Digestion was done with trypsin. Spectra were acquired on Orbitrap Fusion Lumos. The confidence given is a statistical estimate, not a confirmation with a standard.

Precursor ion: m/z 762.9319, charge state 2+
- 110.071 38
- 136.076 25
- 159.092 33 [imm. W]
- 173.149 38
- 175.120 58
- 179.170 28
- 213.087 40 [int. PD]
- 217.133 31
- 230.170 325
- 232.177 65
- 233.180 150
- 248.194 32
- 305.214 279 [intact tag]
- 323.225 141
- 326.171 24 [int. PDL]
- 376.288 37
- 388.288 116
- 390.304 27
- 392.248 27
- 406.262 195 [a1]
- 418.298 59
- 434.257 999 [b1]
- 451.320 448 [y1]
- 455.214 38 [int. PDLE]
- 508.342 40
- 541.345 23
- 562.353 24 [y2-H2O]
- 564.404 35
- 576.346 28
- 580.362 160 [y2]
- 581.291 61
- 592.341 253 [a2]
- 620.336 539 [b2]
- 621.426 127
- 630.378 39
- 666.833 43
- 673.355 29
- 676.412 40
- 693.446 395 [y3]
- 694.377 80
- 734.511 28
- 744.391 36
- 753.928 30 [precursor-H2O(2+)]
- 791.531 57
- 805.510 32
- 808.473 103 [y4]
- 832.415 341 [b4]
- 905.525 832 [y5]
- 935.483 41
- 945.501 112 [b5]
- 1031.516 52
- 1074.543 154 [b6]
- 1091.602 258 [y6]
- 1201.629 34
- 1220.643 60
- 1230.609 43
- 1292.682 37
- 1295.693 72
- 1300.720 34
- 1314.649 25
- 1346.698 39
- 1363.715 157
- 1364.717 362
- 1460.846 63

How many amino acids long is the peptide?
Residues: 7.

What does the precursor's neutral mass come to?
First m/z − 1.00728, then × 2: 1523.849 Da.

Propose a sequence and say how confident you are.
[TMTpro]-EWPDLEK[TMTpro] (0.99)